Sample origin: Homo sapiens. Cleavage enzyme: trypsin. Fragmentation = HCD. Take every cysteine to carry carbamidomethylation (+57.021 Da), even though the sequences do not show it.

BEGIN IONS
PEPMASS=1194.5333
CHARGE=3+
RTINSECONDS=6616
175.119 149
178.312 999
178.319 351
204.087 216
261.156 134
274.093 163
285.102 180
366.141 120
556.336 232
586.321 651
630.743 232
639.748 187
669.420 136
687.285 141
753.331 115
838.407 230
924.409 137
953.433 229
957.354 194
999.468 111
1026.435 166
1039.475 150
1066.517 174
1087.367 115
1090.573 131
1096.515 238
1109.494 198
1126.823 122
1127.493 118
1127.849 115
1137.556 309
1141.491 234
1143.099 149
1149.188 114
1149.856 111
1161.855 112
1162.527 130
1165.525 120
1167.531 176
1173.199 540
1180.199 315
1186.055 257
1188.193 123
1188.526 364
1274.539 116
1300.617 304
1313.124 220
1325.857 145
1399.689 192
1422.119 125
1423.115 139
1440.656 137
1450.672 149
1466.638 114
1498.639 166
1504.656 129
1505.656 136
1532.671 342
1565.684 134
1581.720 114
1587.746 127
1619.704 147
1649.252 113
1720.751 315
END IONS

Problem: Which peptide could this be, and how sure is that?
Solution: {"HM(+15.99)HFDGTDYGTLLSQQM(+15.99)GMVYALDHDPVENK": "high"}

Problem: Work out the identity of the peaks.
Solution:
  586.321 y5
  1173.199 precursor-CH4SO^3
  1188.526 precursor-H2O^3
  1137.556 y10
  1300.617 y11
  1141.491 b20^2
  630.743 b11-H2O^2
  838.407 y7
  953.433 y8
  1313.124 y23^2
  957.354 b8
  1399.689 y12
  639.748 b11^2
  285.102 b2
  1066.517 y9
  1026.435 b18^2
  1498.639 b26^2
  1039.475 y18^2
  687.285 b12-H2O^2
  924.409 b16^2
  1440.656 y26-H2O^2
  1505.656 b13+i
  261.156 y2
  1504.656 b13
  1587.746 y14
  1649.252 y29^2

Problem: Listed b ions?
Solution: b2, b8, b11, b13, b16, b18, b20 and b26.

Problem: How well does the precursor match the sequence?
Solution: A theoretical m/z of 1194.5305 puts the error at +2.3 ppm.

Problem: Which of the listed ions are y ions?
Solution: y2, y5, y7, y8, y9, y10, y11, y12, y14, y18, y23 and y29.

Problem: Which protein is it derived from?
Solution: Pro-epidermal growth factor (EGF, P01133), residues 495 to 525.